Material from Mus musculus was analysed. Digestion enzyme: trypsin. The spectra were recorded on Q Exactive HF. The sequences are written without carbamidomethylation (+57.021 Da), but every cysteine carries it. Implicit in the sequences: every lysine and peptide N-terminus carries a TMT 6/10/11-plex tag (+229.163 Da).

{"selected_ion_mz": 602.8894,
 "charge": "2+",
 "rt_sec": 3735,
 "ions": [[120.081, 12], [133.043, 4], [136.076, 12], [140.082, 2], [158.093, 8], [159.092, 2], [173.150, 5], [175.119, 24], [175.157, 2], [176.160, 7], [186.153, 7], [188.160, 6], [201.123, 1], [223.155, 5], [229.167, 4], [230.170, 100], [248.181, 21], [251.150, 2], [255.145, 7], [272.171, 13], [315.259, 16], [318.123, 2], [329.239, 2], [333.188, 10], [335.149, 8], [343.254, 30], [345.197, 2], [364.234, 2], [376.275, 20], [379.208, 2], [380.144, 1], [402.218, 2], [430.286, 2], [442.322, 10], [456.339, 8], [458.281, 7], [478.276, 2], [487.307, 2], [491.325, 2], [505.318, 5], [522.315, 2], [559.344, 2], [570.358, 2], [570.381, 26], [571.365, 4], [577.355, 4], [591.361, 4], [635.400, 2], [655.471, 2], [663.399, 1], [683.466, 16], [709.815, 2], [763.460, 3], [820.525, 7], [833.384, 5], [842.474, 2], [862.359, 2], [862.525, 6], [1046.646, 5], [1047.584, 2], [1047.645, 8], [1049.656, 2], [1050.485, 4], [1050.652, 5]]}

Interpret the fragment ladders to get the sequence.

The precursor has m/z 602.8894 and charge 2+, which gives a neutral mass of 1203.764 Da.

y ladder from the C-terminus, baseline water + proton = 19.018:
y1 175.119: +156.101 = R
y2 272.171: +97.052 = P
y4 522.315: +250.144 = maybe H + L/I; order not shown
y5 635.400: +113.085 = L/I
y6 763.460: +128.060 = Q
y7 862.525: +99.065 = V
MH+ minus the last y ion: 342.25 = L/I with the terminal +229.16

We read the b series from the N-terminus, starting from a proton (1.007):
b1 343.254: +342.247 = L/I with the terminal +229.16
b2 442.322: +99.068 = V
b3 570.381: +128.059 = Q
b4 683.466: +113.085 = L/I
b5 820.525: +137.059 = H
What is left from the last b ion to MH+ less water: 366.24 = unidentified residues

Between the cleavages of b 820.525 and y 272.171, by the precursor mass: 113.08 = L/I

The peptide comes out as LVQIHIPR, calculated mass 1203.765 Da. The ladders do not distinguish L from I.

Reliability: very high
Marked peaks:
158.09,y1-NH3
175.12,y1
230.17,intact tag
255.15,y2-NH3
272.17,y2
315.26,a1
343.25,b1
364.23,internal IHI
379.21,internal QIH
442.32,b2
478.28,internal VQIH
522.32,y4
570.38,b3
635.40,y5
655.47,a4
683.47,b4
763.46,y6
820.53,b5
862.53,y7